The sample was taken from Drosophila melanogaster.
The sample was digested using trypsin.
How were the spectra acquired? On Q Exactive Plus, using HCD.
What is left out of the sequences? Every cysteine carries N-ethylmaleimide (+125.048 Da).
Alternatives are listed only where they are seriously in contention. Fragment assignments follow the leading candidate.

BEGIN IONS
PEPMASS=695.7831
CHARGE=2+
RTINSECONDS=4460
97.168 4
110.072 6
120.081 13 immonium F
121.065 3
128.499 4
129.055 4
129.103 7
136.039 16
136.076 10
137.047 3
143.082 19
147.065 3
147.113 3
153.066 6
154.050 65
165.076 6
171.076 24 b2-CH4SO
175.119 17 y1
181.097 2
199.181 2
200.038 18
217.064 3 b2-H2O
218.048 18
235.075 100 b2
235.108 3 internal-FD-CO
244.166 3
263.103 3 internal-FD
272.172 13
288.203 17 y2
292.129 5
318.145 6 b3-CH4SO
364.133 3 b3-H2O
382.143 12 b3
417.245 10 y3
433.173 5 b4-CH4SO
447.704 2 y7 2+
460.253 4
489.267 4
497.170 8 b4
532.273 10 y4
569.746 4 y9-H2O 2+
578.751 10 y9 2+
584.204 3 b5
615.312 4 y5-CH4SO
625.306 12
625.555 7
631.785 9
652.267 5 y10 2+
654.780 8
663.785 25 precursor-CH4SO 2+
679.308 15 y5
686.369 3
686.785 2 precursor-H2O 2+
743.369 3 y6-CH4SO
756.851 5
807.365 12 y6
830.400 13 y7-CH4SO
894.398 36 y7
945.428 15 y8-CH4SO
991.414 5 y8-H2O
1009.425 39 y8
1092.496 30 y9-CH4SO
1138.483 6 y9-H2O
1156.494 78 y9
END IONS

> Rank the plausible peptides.
1. SM[Oxidation]FDSQM[Oxidation]DELR | very strong, 99%

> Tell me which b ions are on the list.
b2, b3, b4 and b5.

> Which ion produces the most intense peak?
The identity of the m/z 235.075 peak is b2: the first 2 residues (SM), charge 1+.

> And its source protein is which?
Kinesin heavy chain (Khc, P17210), residues 720 to 730.